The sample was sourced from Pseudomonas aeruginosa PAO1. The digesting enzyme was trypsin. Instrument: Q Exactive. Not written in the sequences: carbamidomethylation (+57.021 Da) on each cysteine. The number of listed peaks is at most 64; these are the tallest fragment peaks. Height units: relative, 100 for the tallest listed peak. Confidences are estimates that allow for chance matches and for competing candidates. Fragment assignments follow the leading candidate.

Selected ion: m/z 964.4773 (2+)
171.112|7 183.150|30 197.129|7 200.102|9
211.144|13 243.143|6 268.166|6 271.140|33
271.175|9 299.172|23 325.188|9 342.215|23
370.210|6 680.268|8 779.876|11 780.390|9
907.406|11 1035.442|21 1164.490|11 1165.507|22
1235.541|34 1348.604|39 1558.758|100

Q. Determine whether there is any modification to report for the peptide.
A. Nope.

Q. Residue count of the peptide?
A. The peptide is 18 residues long.

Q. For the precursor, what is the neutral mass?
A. M = (m/z − 1.00728) × 2 = 1926.940 Da.

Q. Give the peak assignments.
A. b2 (171.112); internal-PI-CO (183.150); internal-AAG (200.102); internal-PI (211.144); internal-AAGA (271.140); a4 (271.175); b4 (299.172); a5 (342.215); b5 (370.210); y5 (680.268); y13++ (779.876); y7 (907.406); y8 (1035.442); y9 (1164.490); y10 (1235.541); y11 (1348.604); y13 (1558.758)

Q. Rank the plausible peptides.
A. VAAGAPILAEQNIEESCR
Chance of being right: 0.99

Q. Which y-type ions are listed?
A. y5, y7, y8, y9, y10, y11 and y13.